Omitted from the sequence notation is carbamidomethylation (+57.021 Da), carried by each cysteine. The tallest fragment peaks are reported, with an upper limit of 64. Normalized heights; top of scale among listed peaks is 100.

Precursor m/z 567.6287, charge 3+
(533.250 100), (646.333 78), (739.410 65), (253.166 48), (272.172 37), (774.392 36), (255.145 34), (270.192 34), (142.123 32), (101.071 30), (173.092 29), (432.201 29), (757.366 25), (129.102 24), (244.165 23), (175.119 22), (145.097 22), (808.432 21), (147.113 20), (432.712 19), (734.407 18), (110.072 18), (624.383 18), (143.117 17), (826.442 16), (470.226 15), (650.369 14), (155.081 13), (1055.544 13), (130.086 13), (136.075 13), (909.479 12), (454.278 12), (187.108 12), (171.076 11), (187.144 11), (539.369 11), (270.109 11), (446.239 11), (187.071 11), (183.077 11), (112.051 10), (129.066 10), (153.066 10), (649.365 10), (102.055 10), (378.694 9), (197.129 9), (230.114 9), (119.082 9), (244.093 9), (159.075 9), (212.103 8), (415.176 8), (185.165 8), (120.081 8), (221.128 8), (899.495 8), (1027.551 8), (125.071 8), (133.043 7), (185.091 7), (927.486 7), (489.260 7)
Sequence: LRPSLGDSTQLTCPR
Conf.: firm
Molecular formula: C70H121N23O24S
Theoretical neutral mass: 1699.8676 Da
Mass error: -1.9 ppm
Matched intensity: 60%
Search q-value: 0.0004
Order taken from the database: L1-R2, P3-S4, L5-G6
Peak annotations: 175.12 (y1) | 272.17 (y2) | 432.20 (y3) | 533.25 (y4) | 646.33 (y5) | 774.39 (y6) | 270.19 (b2) | 454.28 (b4) | 624.38 (b6) | 739.41 (b7) | 826.44 (b8) | 927.49 (b9) | 1055.54 (b10) | 255.15 (y2-17) | 415.18 (y3-17) | 757.37 (y6-17) | 378.69 (y6-18^2) | 253.17 (b2-17) | 808.43 (b8-18) | 909.48 (b9-18) | 899.50 (a9) | 1027.55 (a10) | 185.09 (PS internal) | 212.10 (TQ-18 internal) | 230.11 (TQ internal) | 470.23 (PSLGD internal) | 101.07 (Imm-Q) | 133.04 (Imm-C(cam))

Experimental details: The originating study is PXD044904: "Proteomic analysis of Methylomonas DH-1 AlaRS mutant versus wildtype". The analysed material came from Methylomonas sp. Recorded for this sample: strain: DH-1; material: cells; medium: nitrate mineral salts medium with 20% methane. enzyme=trypsin. Spectra from Q Exactive Plus, fragmentation method HCD.